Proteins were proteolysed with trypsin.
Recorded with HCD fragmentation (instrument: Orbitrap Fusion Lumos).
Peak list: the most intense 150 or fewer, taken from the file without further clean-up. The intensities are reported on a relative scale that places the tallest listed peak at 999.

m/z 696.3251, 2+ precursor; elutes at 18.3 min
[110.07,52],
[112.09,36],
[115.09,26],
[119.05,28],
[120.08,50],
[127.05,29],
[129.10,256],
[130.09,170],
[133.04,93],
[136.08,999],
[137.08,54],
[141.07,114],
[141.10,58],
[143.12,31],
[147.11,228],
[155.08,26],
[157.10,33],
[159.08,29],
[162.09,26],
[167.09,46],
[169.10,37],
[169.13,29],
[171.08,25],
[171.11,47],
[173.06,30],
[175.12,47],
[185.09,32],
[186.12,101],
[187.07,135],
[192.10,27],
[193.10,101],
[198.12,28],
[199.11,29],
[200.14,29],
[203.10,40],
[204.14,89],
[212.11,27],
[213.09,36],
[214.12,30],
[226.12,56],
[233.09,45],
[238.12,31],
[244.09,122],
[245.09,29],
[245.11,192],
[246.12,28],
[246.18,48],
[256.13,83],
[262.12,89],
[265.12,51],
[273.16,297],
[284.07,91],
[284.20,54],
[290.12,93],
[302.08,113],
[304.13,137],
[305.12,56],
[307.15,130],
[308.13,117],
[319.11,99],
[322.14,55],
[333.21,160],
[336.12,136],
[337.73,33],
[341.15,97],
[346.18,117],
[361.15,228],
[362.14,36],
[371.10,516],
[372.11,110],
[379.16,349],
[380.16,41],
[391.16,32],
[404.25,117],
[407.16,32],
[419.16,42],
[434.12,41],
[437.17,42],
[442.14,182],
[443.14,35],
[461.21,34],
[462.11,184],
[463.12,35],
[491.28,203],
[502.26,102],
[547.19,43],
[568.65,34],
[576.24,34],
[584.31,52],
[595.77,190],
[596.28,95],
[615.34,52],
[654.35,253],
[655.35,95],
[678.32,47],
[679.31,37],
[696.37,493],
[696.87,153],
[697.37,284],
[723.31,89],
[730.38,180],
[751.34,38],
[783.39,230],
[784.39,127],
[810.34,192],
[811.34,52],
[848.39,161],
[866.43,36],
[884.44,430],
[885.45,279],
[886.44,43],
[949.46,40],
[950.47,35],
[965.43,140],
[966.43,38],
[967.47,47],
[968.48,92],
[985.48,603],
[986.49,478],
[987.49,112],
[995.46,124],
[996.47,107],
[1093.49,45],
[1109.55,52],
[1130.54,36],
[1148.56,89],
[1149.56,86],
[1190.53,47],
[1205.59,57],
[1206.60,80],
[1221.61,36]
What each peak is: y1+ at 147.11; y2+ at 246.18; y3+ at 333.21; y4+ at 404.25; y5+ at 491.28; y6+ at 654.35; y7+ at 783.39; y8+ at 884.44; y9+ at 985.48; y10+ at 1148.56; y11+ at 1205.59; b2+ at 187.07; b3+ at 244.09; b4+ at 407.16; y1-H2O+ at 129.10; y1-NH3+ at 130.09; y8-H2O+ at 866.43; y9-H2O+ at 967.47; y10-H2O+ at 1130.54; a2+ at 159.08; a4+ at 379.16; internal-GYT-H2O at 304.13; internal-GYT at 322.14; internal-N[Deamidated]GY at 336.12; internal-N[Deamidated]GYT at 437.17; Imm-Y at 136.08; Imm-Y isotope at 137.08; a4+ isotope at 380.16; y6+ isotope at 655.35; y7+ isotope at 784.39; y8+ isotope at 885.45; y8+ 2nd isotope at 886.44; y9+ isotope at 986.49; y9+ 2nd isotope at 987.49; y10+ isotope at 1149.56
Proposed sequence: AN[Deamidated]GYTTEYSASVK [0.98]
Molecular formula: C60H90N14O24
Calculated mass: 1390.6252 Da
Precursor mass error: +7.5 ppm
Share of listed intensity explained: 44%
Bonds covered: 11 of 12
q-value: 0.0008
Measured neutral mass: 1390.636 Da